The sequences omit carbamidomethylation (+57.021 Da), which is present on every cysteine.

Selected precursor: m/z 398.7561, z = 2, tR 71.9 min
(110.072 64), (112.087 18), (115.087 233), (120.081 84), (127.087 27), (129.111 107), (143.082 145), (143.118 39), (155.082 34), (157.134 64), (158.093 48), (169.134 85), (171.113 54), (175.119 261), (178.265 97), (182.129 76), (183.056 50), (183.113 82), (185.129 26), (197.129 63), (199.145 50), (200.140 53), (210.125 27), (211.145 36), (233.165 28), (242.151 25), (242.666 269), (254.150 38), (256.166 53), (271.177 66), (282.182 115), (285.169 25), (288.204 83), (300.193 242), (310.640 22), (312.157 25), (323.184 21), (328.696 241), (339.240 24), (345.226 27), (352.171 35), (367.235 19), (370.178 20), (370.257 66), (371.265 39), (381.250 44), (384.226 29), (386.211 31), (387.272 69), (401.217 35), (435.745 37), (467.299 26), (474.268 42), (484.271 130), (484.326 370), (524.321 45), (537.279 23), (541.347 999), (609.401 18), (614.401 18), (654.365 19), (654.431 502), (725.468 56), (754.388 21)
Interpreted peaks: 112.087 (imm(R-NH3)) | 115.087 (a2) | 127.087 (internal GP-CO) | 143.082 (b2) | 143.118 (internal LG-CO) | 155.082 (internal GP) | 157.134 (internal AL-CO) | 158.093 (y1-NH3) | 169.134 (internal PV-CO) | 171.113 (internal LG) | 175.119 (y1) | 185.129 (internal AL) | 197.129 (internal PV) | 242.151 (internal ALG) | 242.666 (y4++) | 254.150 (internal GPV) | 256.166 (b3) | 271.177 (y5++) | 288.204 (y2) | 367.235 (internal LGPV) | 387.272 (y3) | 467.299 (y4-NH3) | 484.326 (y4) | 524.321 (y5-NH3) | 541.347 (y5) | 654.431 (y6) | 725.468 (y7)
Best candidate: AALGPVLR (moderate, 75%); alternatively AAIGPVLR (very low, 25%)

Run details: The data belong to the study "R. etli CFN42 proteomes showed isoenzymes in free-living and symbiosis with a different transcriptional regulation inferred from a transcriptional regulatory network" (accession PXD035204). The sample material stems from Rhizobium etli CFN 42. The sample: strain: CFN42; material: free-living cells; setting: free-living culture; time: 6 h growth; medium: minimal medium with ammonium chloride and succinate. Proteolysis was carried out with trypsin. The fragmentation method was HCD, and the measurements were made on LTQ.